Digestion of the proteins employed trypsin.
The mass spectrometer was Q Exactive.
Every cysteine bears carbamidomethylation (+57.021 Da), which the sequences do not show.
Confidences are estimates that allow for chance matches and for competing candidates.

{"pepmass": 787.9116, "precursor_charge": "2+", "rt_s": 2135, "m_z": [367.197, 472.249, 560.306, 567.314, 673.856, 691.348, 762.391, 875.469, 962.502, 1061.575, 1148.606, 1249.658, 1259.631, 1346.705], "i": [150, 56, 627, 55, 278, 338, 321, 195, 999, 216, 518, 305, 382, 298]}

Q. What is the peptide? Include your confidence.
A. DIPTSVSLAMPTSQK (99%)

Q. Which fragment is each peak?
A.
| m/z | ion |
|---|---|
| 560.306 | y5 |
| 691.348 | y6 |
| 762.391 | y7 |
| 875.469 | y8 |
| 962.502 | y9 |
| 1061.575 | y10 |
| 1148.606 | y11 |
| 1249.658 | y12 |
| 1346.705 | y13 |
| 673.856 | y13++ |

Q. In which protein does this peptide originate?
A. Methylmalonate-semialdehyde dehydrogenase [acylating], mitochondrial (ALDH6B2, Q0WM29), residues 592 to 606 (not unique: other genes encoding it, 3).